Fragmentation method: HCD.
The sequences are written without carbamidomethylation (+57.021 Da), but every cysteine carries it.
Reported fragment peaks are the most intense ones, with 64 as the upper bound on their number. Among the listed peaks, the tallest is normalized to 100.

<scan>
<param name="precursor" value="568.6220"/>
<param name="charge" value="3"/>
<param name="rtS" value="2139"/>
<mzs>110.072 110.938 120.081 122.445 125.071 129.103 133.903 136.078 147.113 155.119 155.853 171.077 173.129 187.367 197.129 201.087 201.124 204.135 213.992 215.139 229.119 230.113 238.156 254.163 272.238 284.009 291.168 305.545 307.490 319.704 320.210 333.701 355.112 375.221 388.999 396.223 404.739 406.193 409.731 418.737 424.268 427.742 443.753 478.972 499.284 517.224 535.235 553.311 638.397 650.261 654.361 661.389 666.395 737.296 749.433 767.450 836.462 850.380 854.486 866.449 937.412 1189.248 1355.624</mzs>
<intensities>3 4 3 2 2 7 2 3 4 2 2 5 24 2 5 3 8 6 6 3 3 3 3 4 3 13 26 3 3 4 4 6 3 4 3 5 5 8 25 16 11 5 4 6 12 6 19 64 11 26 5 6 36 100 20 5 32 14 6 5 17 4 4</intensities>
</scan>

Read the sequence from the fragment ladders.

From precursor m/z 568.6220 and charge 3+, the neutral mass comes to 1702.844 Da.

y fragments, read from the C-terminus, starting with one water and one proton (19.018):
y1 147.113: +128.095 = K
y2 204.135: +57.022 = G
y3 291.168: +87.033 = S
y4 406.193: +115.025 = D
y5 535.235: +129.042 = E
y6 650.261: +115.026 = D
y7 737.296: +87.035 = S
y8 850.380: +113.084 = L/I
y9 937.412: +87.032 = S
The last y ion falls 766.44 short of MH+, which corresponds to residues not identified by this step

The b series is read from the N-terminus and starts from a proton (1.007):
b2 254.163: +253.156 = a mass that would fit P + R
b4 424.268: +170.105 = a mass that would fit A + V, or G + L/I
b5 553.311: +129.043 = E
b6 666.395: +113.084 = L/I
b7 767.450: +101.055 = T

Combined: <253.156><170.105>ELTSLSDEDSGK. These steps give only the mass of each gap. Leu and Ile weigh the same, so both are written L.

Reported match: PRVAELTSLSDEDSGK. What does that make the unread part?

253.156 = PR (calculated 253.154)
170.105 = VA (calculated 170.106)
Total: 1702.837 Da calculated, 1702.844 Da from the precursor.

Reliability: confident
Ions assigned: y1 147.113 | y2 204.135 | y3 291.168 | y4 406.193 | y5 535.235 | y6 650.261 | y7 737.296 | y8 850.380 | y9 937.412 | b2 254.163 | b4 424.268 | b5 553.311 | b6 666.395 | b6²⁺ 333.701 | b7 767.450 | b8²⁺ 427.742 | y1-H2O 129.103 | y5-H2O 517.224 | b7-H2O 749.433 | b7-H2O²⁺ 375.221 | b8-H2O 836.462 | b8-H2O²⁺ 418.737 | a6 638.397 | int SL-CO 173.129 | int LT-H2O 197.129 | int AE 201.087 | int SL 201.124 | int LT 215.139